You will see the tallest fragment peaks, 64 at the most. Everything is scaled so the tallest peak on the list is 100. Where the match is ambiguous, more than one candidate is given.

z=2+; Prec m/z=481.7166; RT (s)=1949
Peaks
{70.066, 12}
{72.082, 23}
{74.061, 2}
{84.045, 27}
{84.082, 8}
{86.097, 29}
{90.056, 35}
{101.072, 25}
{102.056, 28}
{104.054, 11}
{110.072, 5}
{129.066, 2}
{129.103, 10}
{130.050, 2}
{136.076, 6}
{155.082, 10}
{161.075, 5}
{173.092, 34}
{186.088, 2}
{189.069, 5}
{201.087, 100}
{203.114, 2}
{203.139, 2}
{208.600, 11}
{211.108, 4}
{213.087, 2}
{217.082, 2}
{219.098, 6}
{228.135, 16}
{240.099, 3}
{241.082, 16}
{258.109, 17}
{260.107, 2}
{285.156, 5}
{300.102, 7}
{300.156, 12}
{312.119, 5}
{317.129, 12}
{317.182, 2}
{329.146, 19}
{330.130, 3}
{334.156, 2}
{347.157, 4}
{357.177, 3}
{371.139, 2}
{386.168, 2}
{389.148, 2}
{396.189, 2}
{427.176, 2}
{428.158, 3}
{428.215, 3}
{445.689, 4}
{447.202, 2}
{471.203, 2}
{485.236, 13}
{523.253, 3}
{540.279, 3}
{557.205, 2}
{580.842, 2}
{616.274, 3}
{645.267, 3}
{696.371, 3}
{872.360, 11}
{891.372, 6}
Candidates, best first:
#1 AEVQGMQEA | 99%
Molecular formula: C38H63N11O16S
Theoretical neutral mass: 961.4175 Da
Intensity explained: 70%
Marked peaks:
72.082	immonium V
84.045	immonium E-H2O
90.056	y1
101.072	immonium Q
102.056	immonium E
104.054	immonium M
161.075	internal GM-CO
173.092	a2
186.088	internal QG
189.069	internal GM
201.087	b2
219.098	y2
228.135	internal VQ
240.099	internal QE-H2O
258.109	internal QE
260.107	internal MQ
285.156	internal VQG
300.156	b3
317.129	internal QGM
329.146	y3-H2O
330.130	y3-NH3
347.157	y3
357.177	internal EVQ
371.139	internal MQE-H2O
389.148	internal MQE
428.215	b4
485.236	b5
616.274	b6
645.267	y6-H2O

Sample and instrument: This one is from Homo sapiens. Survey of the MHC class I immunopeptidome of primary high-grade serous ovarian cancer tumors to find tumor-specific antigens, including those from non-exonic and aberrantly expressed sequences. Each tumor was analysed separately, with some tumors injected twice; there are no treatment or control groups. Digestion protocol: none (no protease). Analysis was carried out on Q Exactive HF.